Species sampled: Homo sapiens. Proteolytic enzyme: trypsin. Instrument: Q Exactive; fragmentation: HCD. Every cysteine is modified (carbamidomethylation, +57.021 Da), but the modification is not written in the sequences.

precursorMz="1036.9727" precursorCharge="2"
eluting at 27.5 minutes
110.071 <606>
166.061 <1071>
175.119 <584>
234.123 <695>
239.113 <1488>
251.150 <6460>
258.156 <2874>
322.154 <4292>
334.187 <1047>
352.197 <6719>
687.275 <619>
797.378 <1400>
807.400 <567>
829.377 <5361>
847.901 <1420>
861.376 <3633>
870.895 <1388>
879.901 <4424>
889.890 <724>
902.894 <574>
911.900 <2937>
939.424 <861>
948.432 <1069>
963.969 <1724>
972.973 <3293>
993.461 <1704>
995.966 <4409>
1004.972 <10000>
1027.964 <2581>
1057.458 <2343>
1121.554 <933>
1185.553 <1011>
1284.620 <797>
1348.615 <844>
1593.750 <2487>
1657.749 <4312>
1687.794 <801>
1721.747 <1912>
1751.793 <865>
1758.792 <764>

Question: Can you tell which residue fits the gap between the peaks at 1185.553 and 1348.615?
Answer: Gap of 163.062 observed, consistent with residue mass 163.063 for tyrosine (Y).

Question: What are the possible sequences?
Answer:
1. IHTPM(ox)EYKGELASYDM(ox)R | 99%

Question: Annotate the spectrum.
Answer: 175.119 = y1, 322.154 = y2, 687.275 = y5, 1057.458 = y9, 1185.553 = y10, 1348.615 = y11, 1721.747 = y14, 861.376 = y14^2+, 911.900 = y15^2+, 251.150 = b2, 352.197 = b3, 1751.793 = b15, 258.156 = y2-CH4SO, 807.400 = y7-CH4SO, 993.461 = y9-CH4SO, 1121.554 = y10-CH4SO, 1284.620 = y11-CH4SO, 1657.749 = y14-CH4SO, 829.377 = y14-CH4SO^2+, 1758.792 = y15-CH4SO, 879.901 = y15-CH4SO^2+, 902.894 = y15-H2O^2+, 334.187 = b3-H2O, 1687.794 = b15-CH4SO, 1004.972 = p-CH4SO^2+, 1027.964 = p-H2O^2+, 239.113 = int. HT, 110.071 = imm(H)

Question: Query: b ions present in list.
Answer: b2, b3 and b15.